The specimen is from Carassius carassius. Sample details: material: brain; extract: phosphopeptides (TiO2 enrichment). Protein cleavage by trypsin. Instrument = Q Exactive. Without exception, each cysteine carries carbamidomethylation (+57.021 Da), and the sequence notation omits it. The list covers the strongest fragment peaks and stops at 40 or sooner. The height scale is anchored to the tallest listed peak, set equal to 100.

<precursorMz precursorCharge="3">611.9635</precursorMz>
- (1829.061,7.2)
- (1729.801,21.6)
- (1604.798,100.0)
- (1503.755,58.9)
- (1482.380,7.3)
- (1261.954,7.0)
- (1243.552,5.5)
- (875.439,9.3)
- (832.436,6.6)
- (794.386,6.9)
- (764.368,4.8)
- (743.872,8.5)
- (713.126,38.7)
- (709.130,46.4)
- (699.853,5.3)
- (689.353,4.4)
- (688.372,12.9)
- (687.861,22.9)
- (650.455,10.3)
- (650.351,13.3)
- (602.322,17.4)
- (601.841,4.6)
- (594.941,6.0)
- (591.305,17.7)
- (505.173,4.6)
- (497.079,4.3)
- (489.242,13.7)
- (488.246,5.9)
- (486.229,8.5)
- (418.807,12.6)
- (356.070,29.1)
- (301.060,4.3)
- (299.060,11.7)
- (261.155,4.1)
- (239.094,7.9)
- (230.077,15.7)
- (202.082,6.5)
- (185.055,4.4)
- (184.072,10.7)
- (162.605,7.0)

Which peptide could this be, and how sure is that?
NDTETRLECLLNNNK
Confidence: firm
Not ruled out: n/a

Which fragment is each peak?
* 261.155 = y2+
* 489.242 = y4+
* 602.322 = y5+
* 875.439 = y7+
* 687.861 = y11++
* 1503.755 = y12+
* 1604.798 = y13+
* 230.077 = b2+
* 743.872 = y12-NH3++
* 794.386 = y13-NH3++
* 202.082 = a2+
* 488.246 = int. TETR

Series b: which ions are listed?
b2.

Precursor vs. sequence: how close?
Expected m/z 611.9635; deviation 0.0 ppm.

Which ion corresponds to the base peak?
You are looking at y13+ at m/z 1604.798, which corresponds to the last 13 residues (TETRLECLLNNNK), charge 1+.